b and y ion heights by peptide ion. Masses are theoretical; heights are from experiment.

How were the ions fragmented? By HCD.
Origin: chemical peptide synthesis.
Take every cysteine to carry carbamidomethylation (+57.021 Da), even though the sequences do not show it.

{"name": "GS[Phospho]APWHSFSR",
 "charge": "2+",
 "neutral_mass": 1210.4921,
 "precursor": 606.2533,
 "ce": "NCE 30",
 "mz": [175.119, 262.151, 317.159, 409.219, 410.198, 458.725, 494.243, 496.251, 633.310, 819.390, 916.442],
 "h": [40, 20, 50, 80, 50, 999, 70, 340, 460, 230, 300],
 "annotation": ["y1", "y2", "y5^2", "y3", "y6^2", "y7^2", "y8^2", "y4", "y5", "y6", "y7"]}

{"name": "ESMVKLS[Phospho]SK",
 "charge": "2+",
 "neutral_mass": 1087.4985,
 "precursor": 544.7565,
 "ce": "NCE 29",
 "mz": [147.113, 217.082, 234.145, 348.122, 447.191, 480.235, 642.322, 688.370, 741.391, 872.431],
 "h": [999, 599, 539, 460, 270, 270, 589, 150, 529, 330],
 "annotation": ["y1", "b2", "y2", "b3", "b4", "y8^2", "y5", "b6", "y6", "y7"]}

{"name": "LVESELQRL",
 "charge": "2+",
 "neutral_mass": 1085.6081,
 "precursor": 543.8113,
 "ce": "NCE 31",
 "mz": [132.102, 213.160, 288.203, 342.202, 416.262, 478.264, 529.346, 658.388, 745.420, 874.463, 973.531],
 "h": [10, 240, 50, 30, 80, 10, 140, 90, 370, 999, 130],
 "annotation": ["y1", "b2", "y2", "b3", "y3", "b8^2", "y4", "y5", "y6", "y7", "y8"]}

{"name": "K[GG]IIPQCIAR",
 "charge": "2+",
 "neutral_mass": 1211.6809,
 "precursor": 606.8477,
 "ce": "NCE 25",
 "mz": [175.119, 246.156, 356.229, 429.237, 469.313, 519.271, 647.329, 744.382, 857.466, 967.539, 970.550, 1038.576],
 "h": [10, 20, 140, 20, 480, 20, 10, 999, 400, 20, 40, 10],
 "annotation": ["y1", "y2", "b2", "y7^2", "b3", "y4", "y5", "y6", "y7", "b7", "y8", "b8"]}

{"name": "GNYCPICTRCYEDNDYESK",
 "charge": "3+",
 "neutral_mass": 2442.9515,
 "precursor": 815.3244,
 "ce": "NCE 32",
 "mz": [147.113, 172.072, 182.097, 234.145, 335.135, 363.187, 495.166, 526.251, 641.278, 739.796, 755.321, 790.320, 870.348, 926.877, 975.404, 999.390, 1055.419, 1136.951],
 "h": [70, 340, 10, 300, 509, 70, 80, 190, 80, 20, 80, 60, 210, 50, 999, 50, 220, 70],
 "annotation": ["y1", "b2", "y3^2", "y2", "b3", "y3", "b4", "y4", "y5", "y11^2", "y6", "y12^2", "y7", "y14^2", "y15^2", "y8", "y16^2", "y17^2"]}

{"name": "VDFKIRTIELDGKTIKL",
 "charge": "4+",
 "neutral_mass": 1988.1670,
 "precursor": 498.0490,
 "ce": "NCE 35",
 "mz": [132.102, 187.144, 215.103, 237.668, 260.197, 301.715, 330.226, 362.171, 373.281, 387.740, 444.282, 462.949, 474.329, 490.266, 500.643, 508.803, 539.638, 543.342, 551.816, 592.365, 602.424, 603.350, 608.358, 620.031, 630.707, 659.445, 665.872, 693.919, 750.461, 774.472, 808.954, 814.509, 887.556, 973.583, 1016.599, 1102.625],
 "h": [619, 230, 639, 20, 999, 50, 699, 40, 140, 110, 60, 30, 450, 10, 120, 20, 20, 190, 180, 420, 30, 40, 50, 40, 430, 160, 190, 180, 260, 200, 40, 190, 70, 40, 50, 50],
 "annotation": ["y1", "y3^2", "b2", "y4^2", "y2", "y5^2", "y6^2", "b3", "y3", "y7^2", "y8^2", "y12^3", "y4", "b4", "y13^3", "y9^2", "b14^3", "y14^3", "b9^2", "y15^3", "y5", "b5", "b10^2", "b16^3", "y16^3", "y6", "b11^2", "y12^2", "y13^2", "y7", "b14^2", "y14^2", "y8", "b8", "y9", "b9"]}

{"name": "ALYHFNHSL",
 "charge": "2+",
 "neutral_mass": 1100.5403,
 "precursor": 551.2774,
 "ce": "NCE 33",
 "mz": [110.071, 132.102, 185.128, 219.134, 356.193, 377.685, 442.214, 459.217, 470.236, 485.251, 485.730, 515.759, 617.304, 632.319, 746.362, 754.363, 883.421, 917.426],
 "h": [999, 170, 440, 430, 330, 480, 370, 430, 220, 210, 190, 50, 470, 160, 460, 579, 110, 310],
 "annotation": ["Imm-H", "y1", "b2", "y2", "y3", "y6^2", "b7^2", "y7^2", "y4", "b4", "b8^2", "y8^2", "y5", "b5", "b6", "y6", "b7", "y7"]}

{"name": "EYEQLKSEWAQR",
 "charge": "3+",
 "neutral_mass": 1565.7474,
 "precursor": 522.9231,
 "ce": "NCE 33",
 "mz": [175.119, 187.611, 280.651, 293.113, 303.178, 345.172, 374.215, 452.735, 509.277, 560.294, 573.307, 637.828, 689.337, 719.360, 776.369, 904.464, 1017.548],
 "h": [220, 20, 40, 70, 260, 40, 849, 430, 230, 819, 110, 280, 270, 70, 999, 270, 110],
 "annotation": ["y1", "y3^2", "y4^2", "b2", "y2", "y5^2", "y3", "y7^2", "y8^2", "y4", "y9^2", "y10^2", "y5", "y11^2", "y6", "y7", "y8"]}

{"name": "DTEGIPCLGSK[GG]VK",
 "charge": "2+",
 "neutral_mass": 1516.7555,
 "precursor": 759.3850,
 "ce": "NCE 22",
 "mz": [147.113, 217.082, 346.124, 403.146, 501.774, 516.230, 558.316, 586.826, 632.373, 651.348, 701.872, 745.457, 886.398, 905.487, 1002.540, 1115.624, 1172.646, 1371.657],
 "h": [10, 20, 20, 250, 170, 250, 10, 20, 40, 30, 10, 10, 10, 20, 999, 10, 20, 10],
 "annotation": ["y1", "b2", "b3", "b4", "y8^2", "b5", "y9^2", "y10^2", "y5", "y11^2", "y12^2", "y6", "b8", "y7", "y8", "y9", "y10", "b12"]}

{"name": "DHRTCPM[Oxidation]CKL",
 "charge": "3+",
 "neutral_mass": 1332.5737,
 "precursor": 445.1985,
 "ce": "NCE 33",
 "mz": [132.102, 205.101, 253.093, 255.625, 260.197, 332.661, 335.640, 384.166, 409.194, 420.228, 457.684, 510.242, 537.699, 541.251, 567.263, 601.747, 609.781, 664.316, 670.273, 767.325, 824.346, 914.361, 925.394],
 "h": [539, 260, 729, 160, 230, 320, 999, 559, 310, 290, 959, 200, 200, 410, 110, 170, 70, 370, 539, 20, 30, 110, 20],
 "annotation": ["y1", "b3^2", "b2", "b4^2", "y2", "y5^2", "b5^2", "b6^2", "b3", "y3", "b7^2", "b4", "b8^2", "y8^2", "y4", "b9^2", "y9^2", "y5", "b5", "b6", "y6", "b7", "y7"]}

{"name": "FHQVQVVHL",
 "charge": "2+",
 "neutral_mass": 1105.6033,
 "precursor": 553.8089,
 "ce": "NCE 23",
 "mz": [269.161, 285.135, 368.229, 413.193, 467.298, 480.275, 488.262, 512.262, 595.356, 640.320, 694.425, 739.389, 822.483, 838.457],
 "h": [460, 999, 90, 290, 80, 549, 609, 130, 140, 80, 290, 140, 819, 360],
 "annotation": ["y2", "b2", "y3", "b3", "y4", "y8^2", "b8^2", "b4", "y5", "b5", "y6", "b6", "y7", "b7"]}